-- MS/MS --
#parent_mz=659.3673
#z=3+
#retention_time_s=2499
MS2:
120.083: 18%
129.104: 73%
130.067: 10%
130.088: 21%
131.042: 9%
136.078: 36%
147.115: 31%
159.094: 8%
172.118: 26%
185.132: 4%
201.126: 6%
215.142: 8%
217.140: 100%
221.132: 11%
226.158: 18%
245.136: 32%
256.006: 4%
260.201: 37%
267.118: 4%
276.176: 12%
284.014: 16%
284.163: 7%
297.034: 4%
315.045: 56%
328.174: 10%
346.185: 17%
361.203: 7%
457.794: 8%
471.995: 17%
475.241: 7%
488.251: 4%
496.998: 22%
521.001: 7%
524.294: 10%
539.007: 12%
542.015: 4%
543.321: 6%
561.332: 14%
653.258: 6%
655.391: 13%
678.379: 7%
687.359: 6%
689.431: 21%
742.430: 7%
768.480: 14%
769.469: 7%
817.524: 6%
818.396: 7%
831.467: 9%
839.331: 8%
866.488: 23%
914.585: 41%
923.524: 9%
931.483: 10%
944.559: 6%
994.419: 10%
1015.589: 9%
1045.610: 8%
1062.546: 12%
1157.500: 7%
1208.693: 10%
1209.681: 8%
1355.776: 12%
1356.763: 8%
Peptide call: MLTFKFYMPKKATELK
Assignment confidence: near certain
Mods: none; Formula: C94H150N20O22S2; Monoisotopic mass: 1975.0675 Da; Intensity explained: 64%; Bonds covered: 12 of 15; Source protein: Interleukin-2 (IL2, P60568); Protein positions: 59-74; Order not fixed by the main ion series: M1-L2, A12-E14
What each peak is:
120.08 Imm-F
129.10 y1-H2O
130.09 y1-NH3
136.08 Imm-Y
147.12 y1
215.14 int(LT)
217.14 a2
226.16 int(PK)
245.14 b2
260.20 y2
276.18 int(FK)
328.17 b3-H2O
346.19 b3
457.79 y8++
475.24 b4-H2O
524.29 int(TFKF)
543.32 y5-H2O
561.33 y5
655.39 int(PKKATE)
678.38 y11++
689.43 y6
742.43 y12++
817.52 y7
866.49 y14++
914.59 y8
931.48 b7
1045.61 y9
1062.55 b8
1208.69 y10
1355.78 y11

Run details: Species: Homo sapiens. The protease used was trypsin. Fragmentation technique: HCD.